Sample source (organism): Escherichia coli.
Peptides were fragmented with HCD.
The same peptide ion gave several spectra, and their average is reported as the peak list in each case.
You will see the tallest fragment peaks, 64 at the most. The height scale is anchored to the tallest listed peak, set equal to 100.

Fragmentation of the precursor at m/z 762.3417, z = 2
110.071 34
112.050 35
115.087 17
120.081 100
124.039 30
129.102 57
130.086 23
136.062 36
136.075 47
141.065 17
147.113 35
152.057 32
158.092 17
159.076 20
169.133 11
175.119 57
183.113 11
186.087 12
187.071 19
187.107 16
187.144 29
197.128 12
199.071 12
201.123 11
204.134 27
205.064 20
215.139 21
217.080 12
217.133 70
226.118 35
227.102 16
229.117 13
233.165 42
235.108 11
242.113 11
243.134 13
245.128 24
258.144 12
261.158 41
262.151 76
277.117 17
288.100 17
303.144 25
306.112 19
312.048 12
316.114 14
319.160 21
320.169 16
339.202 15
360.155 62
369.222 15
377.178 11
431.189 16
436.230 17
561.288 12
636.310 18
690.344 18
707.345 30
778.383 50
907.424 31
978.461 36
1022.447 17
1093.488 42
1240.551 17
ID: GEPFDAEAAAENFR, probability 99%
Formula: C66H94N18O24; Theoretical neutral mass: 1522.6688 Da
Fragment matches:
110.071 34 n/a
112.050 35 n/a
115.087 17 n/a
120.081 100 immonium F
124.039 30 n/a
129.102 57 n/a
130.086 23 n/a
136.062 36 n/a
136.075 47 n/a
141.065 17 n/a
147.113 35 n/a
152.057 32 n/a
158.092 17 y1-NH3
159.076 20 a2
169.133 11 n/a
175.119 57 y1
183.113 11 n/a
186.087 12 n/a
187.071 19 b2
187.107 16 n/a
187.144 29 n/a
197.128 12 n/a
199.071 12 n/a
201.123 11 n/a
204.134 27 n/a
205.064 20 n/a
215.139 21 n/a
217.080 12 n/a
217.133 70 n/a
226.118 35 n/a
227.102 16 n/a
229.117 13 n/a
233.165 42 n/a
235.108 11 n/a
242.113 11 n/a
243.134 13 n/a
245.128 24 n/a
258.144 12 n/a
261.158 41 n/a
262.151 76 n/a
277.117 17 n/a
288.100 17 n/a
303.144 25 n/a
306.112 19 n/a
312.048 12 n/a
316.114 14 DAE internal
319.160 21 n/a
320.169 16 n/a
339.202 15 n/a
360.155 62 PFD internal
369.222 15 n/a
377.178 11 n/a
431.189 16 b4
436.230 17 y3
561.288 12 n/a
636.310 18 y5
690.344 18 n/a
707.345 30 y6
778.383 50 y7
907.424 31 y8
978.461 36 y9
1022.447 17 n/a
1093.488 42 y10
1240.551 17 y11